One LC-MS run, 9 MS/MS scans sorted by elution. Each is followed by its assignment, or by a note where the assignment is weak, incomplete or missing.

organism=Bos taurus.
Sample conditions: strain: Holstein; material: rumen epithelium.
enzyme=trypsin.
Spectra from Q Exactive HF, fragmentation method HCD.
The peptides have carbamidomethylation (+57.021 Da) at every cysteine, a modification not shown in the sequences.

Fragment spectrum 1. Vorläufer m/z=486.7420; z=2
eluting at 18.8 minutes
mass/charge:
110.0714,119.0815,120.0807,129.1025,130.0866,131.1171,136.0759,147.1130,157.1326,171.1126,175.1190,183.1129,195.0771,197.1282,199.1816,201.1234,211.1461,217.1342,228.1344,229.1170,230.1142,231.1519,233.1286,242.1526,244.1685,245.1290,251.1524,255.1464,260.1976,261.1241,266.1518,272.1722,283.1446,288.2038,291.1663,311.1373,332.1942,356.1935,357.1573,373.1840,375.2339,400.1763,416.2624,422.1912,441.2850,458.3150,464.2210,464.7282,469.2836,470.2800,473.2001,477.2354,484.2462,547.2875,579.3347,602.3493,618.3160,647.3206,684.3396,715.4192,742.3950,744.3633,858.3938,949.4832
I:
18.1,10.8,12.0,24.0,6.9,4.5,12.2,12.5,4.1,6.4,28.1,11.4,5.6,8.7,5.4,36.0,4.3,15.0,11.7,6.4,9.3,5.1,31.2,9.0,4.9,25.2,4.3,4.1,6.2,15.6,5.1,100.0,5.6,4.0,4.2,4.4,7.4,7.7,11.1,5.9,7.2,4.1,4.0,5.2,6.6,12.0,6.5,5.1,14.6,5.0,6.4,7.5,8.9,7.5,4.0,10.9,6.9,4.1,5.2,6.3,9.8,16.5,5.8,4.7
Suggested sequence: EVPYPDPR (0.80); other (0.20)
Assigned peaks: immonium Y at 136.08; y(1) at 175.12; a(2) at 201.12; b(2) at 229.12; y(2)-17 at 255.15; y(2) at 272.17; internal-PYPD at 473.20; y(4) at 484.25; y(5) at 647.32; y(6) at 744.36

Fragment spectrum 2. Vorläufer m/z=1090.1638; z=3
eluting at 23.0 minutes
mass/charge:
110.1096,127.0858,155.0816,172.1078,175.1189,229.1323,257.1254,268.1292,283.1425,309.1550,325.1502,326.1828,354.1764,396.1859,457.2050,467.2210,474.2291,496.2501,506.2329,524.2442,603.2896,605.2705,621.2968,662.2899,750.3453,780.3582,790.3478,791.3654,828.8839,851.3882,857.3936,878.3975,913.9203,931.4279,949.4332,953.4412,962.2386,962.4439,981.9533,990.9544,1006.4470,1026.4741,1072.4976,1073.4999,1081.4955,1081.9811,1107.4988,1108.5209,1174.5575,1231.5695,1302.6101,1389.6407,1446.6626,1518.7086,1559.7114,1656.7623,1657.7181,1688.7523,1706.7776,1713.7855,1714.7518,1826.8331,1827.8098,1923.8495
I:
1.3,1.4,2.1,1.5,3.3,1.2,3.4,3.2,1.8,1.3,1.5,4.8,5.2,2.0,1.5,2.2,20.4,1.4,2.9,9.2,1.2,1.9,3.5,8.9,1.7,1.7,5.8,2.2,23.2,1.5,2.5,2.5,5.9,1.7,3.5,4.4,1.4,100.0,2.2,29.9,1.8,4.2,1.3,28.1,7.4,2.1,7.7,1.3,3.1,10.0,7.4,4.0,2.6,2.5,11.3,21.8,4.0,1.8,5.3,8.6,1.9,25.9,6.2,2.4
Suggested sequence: unknown

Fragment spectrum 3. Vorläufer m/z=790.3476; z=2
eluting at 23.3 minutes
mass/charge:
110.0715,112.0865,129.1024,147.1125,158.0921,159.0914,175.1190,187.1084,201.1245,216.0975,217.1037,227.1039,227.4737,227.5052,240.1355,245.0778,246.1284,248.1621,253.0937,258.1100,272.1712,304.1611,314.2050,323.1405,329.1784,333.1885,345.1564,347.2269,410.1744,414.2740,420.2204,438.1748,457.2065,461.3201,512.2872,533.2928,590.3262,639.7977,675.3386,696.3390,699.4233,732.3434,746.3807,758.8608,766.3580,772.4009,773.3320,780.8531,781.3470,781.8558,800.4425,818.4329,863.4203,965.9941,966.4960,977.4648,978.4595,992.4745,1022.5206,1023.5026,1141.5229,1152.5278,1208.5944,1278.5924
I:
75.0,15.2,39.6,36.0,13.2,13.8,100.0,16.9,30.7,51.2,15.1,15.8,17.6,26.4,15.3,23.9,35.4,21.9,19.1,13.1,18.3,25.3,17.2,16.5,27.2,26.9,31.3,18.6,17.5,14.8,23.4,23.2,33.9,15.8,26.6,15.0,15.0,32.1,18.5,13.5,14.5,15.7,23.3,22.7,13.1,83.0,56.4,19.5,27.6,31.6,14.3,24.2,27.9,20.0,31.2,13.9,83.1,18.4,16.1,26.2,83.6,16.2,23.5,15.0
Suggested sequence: DEVCVNPYHYQR (0.50); other (0.50)
Assigned peaks: immonium H at 110.07; immonium R-17 at 112.09; y(1)-17 at 158.09; y(1) at 175.12; b(2) at 245.08; y(5) at 766.36; parent-18^2+ at 781.35; parent-18^2+ isotope at 781.86; y(6) at 863.42; y(7) at 977.46

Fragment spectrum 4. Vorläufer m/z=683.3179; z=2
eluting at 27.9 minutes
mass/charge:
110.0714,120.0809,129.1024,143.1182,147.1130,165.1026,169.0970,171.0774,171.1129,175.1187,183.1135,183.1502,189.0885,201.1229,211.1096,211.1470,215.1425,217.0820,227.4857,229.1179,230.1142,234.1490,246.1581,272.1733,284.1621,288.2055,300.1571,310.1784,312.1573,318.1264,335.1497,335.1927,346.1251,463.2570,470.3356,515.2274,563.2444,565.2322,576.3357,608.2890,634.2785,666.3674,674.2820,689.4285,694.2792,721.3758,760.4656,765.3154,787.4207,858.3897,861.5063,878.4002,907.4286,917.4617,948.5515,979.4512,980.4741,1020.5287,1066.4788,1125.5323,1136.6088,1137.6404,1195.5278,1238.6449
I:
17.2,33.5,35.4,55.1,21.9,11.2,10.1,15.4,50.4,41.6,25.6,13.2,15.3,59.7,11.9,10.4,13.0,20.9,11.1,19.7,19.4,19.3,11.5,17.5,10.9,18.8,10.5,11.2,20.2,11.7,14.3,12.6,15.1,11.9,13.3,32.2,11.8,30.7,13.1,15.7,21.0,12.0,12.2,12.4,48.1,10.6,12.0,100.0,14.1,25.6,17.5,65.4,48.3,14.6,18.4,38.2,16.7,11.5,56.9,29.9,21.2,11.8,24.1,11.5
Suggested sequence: TDEIGEICVSSR (0.80); other (0.20)
Assigned peaks: y(1) at 175.12; a(2) at 189.09; b(2) at 217.08; a(3) at 318.13; b(3) at 346.13; y(5) at 608.29; y(6) at 721.38; y(8) at 907.43; y(9) at 1020.53

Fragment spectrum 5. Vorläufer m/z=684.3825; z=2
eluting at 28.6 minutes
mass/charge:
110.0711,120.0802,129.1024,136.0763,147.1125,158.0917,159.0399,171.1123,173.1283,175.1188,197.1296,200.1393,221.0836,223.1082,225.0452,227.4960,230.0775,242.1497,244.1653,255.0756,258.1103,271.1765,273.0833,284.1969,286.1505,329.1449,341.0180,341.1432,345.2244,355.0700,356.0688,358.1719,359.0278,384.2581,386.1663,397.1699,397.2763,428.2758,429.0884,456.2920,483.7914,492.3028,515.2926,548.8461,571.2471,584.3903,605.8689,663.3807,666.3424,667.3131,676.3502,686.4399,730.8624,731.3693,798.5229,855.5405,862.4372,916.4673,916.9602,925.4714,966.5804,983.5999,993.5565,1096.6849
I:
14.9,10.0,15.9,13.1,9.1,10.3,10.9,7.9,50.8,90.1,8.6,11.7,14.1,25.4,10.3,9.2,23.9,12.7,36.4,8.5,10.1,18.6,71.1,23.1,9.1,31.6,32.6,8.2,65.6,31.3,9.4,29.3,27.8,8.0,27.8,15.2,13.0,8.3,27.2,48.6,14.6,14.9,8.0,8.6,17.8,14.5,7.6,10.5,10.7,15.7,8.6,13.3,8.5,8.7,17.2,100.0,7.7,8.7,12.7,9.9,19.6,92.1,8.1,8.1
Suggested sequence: not identified

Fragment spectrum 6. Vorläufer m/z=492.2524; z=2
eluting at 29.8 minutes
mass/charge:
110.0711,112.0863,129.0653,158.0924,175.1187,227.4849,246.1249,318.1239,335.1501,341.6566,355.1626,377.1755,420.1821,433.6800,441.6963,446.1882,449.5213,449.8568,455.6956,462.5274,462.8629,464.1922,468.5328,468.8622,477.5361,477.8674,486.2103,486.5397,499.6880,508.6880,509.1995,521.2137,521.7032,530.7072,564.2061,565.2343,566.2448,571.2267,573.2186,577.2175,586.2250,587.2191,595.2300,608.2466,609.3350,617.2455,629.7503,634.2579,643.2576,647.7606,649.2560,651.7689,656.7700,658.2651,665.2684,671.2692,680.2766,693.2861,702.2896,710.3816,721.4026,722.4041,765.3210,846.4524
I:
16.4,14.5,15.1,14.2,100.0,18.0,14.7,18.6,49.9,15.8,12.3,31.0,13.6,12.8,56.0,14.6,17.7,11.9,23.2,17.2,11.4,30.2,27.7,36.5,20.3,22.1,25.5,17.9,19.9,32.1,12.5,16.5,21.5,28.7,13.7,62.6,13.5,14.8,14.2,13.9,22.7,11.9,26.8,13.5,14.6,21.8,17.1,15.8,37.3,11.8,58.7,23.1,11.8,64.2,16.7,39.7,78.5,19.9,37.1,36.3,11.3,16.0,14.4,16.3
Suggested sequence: SWTYGITR (0.65); other (0.35)
Assigned peaks: immonium R-17 at 112.09; y(1)-17 at 158.09; y(1) at 175.12; a(2) at 246.12; y(5) at 609.34; y(6) at 710.38

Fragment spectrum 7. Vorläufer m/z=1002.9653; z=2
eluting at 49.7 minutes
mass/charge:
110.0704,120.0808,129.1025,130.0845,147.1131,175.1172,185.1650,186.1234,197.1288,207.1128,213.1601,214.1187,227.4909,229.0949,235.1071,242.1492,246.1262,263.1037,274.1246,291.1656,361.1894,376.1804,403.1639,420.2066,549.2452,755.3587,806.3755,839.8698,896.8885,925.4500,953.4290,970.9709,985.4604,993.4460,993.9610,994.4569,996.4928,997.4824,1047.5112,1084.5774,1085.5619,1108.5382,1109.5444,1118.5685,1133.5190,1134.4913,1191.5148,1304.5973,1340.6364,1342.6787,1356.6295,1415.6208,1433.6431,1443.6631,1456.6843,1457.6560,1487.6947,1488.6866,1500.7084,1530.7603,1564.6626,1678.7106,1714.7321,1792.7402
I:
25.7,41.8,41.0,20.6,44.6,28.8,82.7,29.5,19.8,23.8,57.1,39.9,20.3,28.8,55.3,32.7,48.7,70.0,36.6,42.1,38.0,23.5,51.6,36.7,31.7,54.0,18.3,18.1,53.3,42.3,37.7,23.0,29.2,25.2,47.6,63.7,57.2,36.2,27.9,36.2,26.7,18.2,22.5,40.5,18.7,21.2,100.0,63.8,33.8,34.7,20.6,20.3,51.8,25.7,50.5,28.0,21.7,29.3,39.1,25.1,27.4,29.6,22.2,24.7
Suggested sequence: no peptide assigned

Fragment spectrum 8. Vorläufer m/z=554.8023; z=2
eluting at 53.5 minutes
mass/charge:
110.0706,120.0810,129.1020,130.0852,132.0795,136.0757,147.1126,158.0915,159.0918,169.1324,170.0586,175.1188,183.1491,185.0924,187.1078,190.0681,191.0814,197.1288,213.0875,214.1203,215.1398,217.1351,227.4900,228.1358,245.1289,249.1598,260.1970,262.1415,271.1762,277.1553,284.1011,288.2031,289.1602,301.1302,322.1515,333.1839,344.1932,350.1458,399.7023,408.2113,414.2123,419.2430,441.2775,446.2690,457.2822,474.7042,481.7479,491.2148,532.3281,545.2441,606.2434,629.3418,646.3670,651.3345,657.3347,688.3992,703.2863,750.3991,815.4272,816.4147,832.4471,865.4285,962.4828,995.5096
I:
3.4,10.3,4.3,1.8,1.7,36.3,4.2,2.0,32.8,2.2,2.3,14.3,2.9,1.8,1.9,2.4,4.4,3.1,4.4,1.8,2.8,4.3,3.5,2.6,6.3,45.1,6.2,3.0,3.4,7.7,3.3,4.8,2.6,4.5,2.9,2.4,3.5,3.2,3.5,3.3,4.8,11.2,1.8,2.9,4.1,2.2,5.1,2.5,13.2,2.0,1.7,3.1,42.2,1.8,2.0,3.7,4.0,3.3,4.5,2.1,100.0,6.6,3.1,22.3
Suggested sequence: no confident match

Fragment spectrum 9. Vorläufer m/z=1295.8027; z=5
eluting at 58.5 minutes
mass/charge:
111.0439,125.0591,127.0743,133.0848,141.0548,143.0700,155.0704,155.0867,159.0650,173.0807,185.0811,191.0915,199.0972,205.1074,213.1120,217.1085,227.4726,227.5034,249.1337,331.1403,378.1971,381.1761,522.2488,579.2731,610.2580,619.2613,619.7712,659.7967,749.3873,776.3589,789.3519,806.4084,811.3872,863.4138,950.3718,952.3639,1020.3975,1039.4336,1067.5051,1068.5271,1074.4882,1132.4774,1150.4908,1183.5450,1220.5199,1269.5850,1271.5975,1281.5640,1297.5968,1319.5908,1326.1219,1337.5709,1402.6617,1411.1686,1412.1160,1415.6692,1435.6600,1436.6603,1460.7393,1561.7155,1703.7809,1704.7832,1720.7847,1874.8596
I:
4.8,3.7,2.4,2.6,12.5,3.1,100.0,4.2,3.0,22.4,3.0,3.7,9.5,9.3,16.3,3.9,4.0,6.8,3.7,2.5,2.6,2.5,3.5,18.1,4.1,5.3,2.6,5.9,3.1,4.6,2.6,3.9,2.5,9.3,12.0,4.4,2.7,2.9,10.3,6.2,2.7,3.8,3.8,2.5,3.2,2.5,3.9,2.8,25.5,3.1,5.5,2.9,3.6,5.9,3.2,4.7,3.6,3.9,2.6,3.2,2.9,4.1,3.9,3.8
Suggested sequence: no peptide assigned